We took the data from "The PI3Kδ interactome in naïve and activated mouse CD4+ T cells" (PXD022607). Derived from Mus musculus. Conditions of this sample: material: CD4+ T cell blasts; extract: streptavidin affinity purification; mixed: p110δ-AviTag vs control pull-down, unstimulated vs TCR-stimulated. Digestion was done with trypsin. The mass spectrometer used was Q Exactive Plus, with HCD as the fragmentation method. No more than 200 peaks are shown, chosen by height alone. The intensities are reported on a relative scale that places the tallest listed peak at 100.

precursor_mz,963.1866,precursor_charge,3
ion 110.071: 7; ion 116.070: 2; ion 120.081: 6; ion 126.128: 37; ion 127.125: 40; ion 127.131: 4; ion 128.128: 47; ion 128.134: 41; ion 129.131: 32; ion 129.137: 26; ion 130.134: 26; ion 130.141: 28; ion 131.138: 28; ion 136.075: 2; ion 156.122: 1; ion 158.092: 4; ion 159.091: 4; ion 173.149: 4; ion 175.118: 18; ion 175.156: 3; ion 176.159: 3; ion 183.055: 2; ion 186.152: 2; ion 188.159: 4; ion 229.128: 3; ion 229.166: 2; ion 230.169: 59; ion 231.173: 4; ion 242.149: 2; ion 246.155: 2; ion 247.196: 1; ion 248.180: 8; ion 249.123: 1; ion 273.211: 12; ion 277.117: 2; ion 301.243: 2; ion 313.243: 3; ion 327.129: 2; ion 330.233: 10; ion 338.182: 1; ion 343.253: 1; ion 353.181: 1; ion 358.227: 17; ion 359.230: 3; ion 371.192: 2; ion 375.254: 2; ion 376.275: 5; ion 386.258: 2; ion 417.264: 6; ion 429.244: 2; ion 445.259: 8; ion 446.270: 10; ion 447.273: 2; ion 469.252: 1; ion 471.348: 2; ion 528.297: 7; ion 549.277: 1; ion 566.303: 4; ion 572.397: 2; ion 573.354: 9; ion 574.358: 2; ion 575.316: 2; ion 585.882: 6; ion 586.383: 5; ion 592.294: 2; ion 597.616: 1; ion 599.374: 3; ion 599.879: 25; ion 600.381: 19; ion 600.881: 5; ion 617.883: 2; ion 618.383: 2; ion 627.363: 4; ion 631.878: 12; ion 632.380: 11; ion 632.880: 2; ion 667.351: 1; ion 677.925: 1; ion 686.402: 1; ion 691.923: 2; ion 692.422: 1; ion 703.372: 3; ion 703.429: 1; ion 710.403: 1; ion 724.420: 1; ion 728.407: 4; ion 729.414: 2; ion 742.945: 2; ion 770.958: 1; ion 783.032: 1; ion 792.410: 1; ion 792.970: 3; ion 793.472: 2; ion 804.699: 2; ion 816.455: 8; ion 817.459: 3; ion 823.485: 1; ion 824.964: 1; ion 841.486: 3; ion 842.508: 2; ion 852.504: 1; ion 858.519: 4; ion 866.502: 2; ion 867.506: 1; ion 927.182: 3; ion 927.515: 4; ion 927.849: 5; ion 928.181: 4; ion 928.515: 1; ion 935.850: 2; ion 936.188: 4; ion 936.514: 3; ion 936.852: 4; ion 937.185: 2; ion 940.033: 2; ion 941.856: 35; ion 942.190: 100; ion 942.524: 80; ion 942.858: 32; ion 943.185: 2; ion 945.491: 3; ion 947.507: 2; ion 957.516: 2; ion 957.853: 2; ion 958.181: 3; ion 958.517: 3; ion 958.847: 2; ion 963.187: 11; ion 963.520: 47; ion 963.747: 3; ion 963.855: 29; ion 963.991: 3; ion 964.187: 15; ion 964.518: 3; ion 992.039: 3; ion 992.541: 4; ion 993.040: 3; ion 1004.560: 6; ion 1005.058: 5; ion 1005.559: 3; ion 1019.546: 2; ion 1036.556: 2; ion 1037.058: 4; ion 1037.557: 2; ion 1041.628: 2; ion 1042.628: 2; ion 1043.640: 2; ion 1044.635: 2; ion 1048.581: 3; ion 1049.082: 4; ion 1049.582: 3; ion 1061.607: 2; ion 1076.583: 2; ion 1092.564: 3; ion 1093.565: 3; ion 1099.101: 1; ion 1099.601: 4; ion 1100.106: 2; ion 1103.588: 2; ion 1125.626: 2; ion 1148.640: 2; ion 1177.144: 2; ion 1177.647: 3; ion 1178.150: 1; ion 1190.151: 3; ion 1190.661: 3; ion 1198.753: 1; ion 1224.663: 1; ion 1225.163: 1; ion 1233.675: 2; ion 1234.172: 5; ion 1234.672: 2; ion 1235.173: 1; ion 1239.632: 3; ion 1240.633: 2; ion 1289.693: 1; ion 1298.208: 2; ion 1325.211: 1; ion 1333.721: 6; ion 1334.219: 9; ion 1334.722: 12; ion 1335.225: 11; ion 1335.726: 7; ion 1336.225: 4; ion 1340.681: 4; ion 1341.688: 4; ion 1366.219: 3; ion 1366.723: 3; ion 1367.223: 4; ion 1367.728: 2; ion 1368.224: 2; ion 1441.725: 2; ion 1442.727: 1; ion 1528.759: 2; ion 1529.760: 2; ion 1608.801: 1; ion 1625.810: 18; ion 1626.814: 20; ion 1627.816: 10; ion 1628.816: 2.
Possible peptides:
1) [TMT6plex]-QSM[Oxidation]VTLK[TMT6plex]PSTTFFELQESIAR | 99%
Molecular formula: C123[13C]8H213N29[15N]2O39S; Calculated monoisotopic mass: 2886.5567 Da; Error: -6.5 ppm; Protein's organism: Mus musculus; Neutral mass: 2886.538 Da; Order taken from the database: S18-I19
Explained peaks: F immonium = 120.081; reporter ion = 126.128; reporter ion = 127.125; reporter ion = 127.131; reporter ion = 128.128; reporter ion = 128.134; reporter ion = 129.131; reporter ion = 129.137; reporter ion = 130.134; reporter ion = 130.141; reporter ion = 131.138; y1-NH3 = 158.092; y1 = 175.118; y2-NH3 = 229.128; cleaved tag = 230.169; cleaved tag isotope = 231.173; y2 = 246.155; a1 = 330.233; int ELQ-H2O = 353.181; b1 = 358.227; b1 isotope = 359.230; int ELQ = 371.192; a2 = 417.264; y4-NH3 = 429.244; b2 = 445.259; y4 = 446.270; y4 isotope = 447.273; b3-CH4SO = 528.297; int TLK[TMT6plex] = 572.397; y5 = 575.316; b3 = 592.294; b4-CH4SO = 627.363; b7²⁺ = 631.878; b7²⁺ isotope = 632.380; b7²⁺ 2nd isotope = 632.880; y6 = 703.372; b5-CH4SO = 728.407; b5-CH4SO isotope = 729.414; b5 = 792.410; y7 = 816.455; y7 isotope = 817.459; b11²⁺ = 824.964; precursor-CH4SO³⁺ = 941.856; precursor-CH4SO³⁺ isotope = 942.190; precursor-CH4SO³⁺ 2nd isotope = 942.524; precursor-CH4SO³⁺ 3rd isotope = 942.858; y8 = 945.491; precursor-NH3³⁺ = 957.516; precursor-NH3³⁺ isotope = 957.853; precursor-NH3³⁺ 2nd isotope = 958.181; precursor-NH3³⁺ 3rd isotope = 958.517; precursor³⁺ = 963.187; y15²⁺ = 992.039; y15²⁺ isotope = 992.541; y15²⁺ 2nd isotope = 993.040; b14²⁺ = 1036.556; y16²⁺ = 1048.581; y16²⁺ isotope = 1049.082; y16²⁺ 2nd isotope = 1049.582; y9 = 1092.564; y9 isotope = 1093.565; y17²⁺ = 1099.101; y18²⁺ = 1148.640; b7-CH4SO = 1198.753; y10 = 1239.632; y10 isotope = 1240.633; y11 = 1340.681; y11 isotope = 1341.688; y12 = 1441.725; y12 isotope = 1442.727; y13 = 1528.759; y13 isotope = 1529.760; y14 = 1625.810; y14 isotope = 1626.814; y14 2nd isotope = 1627.816; y14 3rd isotope = 1628.816